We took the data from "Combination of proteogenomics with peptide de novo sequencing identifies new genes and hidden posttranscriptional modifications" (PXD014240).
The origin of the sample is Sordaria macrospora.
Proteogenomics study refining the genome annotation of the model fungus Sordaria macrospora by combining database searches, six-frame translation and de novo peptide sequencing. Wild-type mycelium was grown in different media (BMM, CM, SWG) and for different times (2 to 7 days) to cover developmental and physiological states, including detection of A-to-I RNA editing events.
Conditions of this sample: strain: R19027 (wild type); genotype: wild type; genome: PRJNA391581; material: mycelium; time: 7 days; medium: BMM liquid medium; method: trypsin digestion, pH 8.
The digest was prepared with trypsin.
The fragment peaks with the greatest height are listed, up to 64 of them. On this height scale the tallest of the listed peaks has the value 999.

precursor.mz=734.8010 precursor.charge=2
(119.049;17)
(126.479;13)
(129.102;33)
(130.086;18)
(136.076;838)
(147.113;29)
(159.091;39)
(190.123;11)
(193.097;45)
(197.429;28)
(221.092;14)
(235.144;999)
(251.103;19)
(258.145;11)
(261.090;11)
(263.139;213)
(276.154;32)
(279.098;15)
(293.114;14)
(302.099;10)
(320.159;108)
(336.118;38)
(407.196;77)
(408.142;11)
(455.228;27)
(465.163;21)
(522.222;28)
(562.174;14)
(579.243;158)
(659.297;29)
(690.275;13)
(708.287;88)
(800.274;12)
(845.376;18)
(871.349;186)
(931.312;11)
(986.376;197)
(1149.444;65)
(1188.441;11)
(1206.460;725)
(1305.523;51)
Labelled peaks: 235.144 is a(2), 136.076 is imm(Y), 1206.460 is y(10), 263.139 is b(2), 986.376 is y(8), 871.349 is y(7), 579.243 is y(5), 320.159 is b(3), 708.287 is y(6), 407.196 is y(3), 1149.444 is y(9), 1305.523 is y(11), 193.097 is internal GY-CO, 336.118 is internal GYD, 129.102 is y(1)-H2O, 276.154 is y(2), 147.113 is y(1), 522.222 is y(4), 465.163 is internal DYEG, 251.103 is internal YD-CO, 130.086 is y(1)-NH3, 279.098 is internal YD, 221.092 is internal GY, 293.114 is internal YE, 690.275 is y(6)-H2O, 1188.441 is y(10)-H2O, 258.145 is y(2)-H2O, 408.142 is internal DYE, 261.090 is internal ME, 302.099 is internal EGD
Putative IDs:
* YVGYDYEGDMEK, near certain, 99%
Modifications: none
Precursor error: +0.7 ppm
Explained intensity: 95%
From protein: DUF718 domain protein (SMACR_05414, A0A8S8ZKW3)
Location: 113-124
Precursor neutral mass: 1467.587 Da